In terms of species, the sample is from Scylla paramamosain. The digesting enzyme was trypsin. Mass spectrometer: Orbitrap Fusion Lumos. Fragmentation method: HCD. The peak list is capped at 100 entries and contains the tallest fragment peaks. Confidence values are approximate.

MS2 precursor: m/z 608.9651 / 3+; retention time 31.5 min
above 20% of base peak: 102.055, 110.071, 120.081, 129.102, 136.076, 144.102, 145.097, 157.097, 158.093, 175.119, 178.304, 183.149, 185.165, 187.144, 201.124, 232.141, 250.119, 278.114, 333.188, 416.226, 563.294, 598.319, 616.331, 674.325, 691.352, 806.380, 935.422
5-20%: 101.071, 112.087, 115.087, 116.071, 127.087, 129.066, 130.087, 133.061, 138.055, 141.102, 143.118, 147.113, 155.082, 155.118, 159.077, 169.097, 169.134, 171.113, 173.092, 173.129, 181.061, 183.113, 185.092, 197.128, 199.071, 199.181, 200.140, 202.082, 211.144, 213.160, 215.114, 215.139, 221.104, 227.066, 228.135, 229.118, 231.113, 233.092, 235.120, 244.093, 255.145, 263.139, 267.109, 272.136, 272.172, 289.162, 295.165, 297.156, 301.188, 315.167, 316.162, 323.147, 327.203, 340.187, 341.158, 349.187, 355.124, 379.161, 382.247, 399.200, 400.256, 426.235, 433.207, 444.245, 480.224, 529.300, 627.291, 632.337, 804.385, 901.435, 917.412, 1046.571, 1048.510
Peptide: TAKVESPLEDQFM(+15.99)TGR - 99%
Mods: oxidation on M13
Calculated monoisotopic mass: 1823.8724 Da
Precursor error: +0.6 ppm
Explained intensity: 36%
Cleavages seen: 10 of 15
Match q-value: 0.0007
Measured neutral mass: 1823.873 Da
Order taken from the database: T1-A2, P7-Q11
Peak identities: 175.119 -> y1, 120.081 -> imm F, 563.294 -> y5-CH4SO, 616.331 -> b6, 806.380 -> y7-CH4SO, 691.352 -> y6-CH4SO, 416.226 -> y4-CH4SO, 935.422 -> y8-CH4SO, 333.188 -> y3, 598.319 -> b6-H2O, 158.093 -> y1-NH3, 102.055 -> imm E, 145.097 -> a2, 232.141 -> y2, 101.071 -> imm Q, 400.256 -> b4, 173.092 -> b2, 627.291 -> y5, 480.224 -> y4, 444.245 -> int. KVES, 382.247 -> b4-H2O, 316.162 -> y3-NH3, 155.082 -> b2-H2O, 112.087 -> imm R-NH3, 301.188 -> b3, 215.114 -> y2-NH3, 340.187 -> int. PLE, 1048.510 -> y9-CH4SO, 529.300 -> b5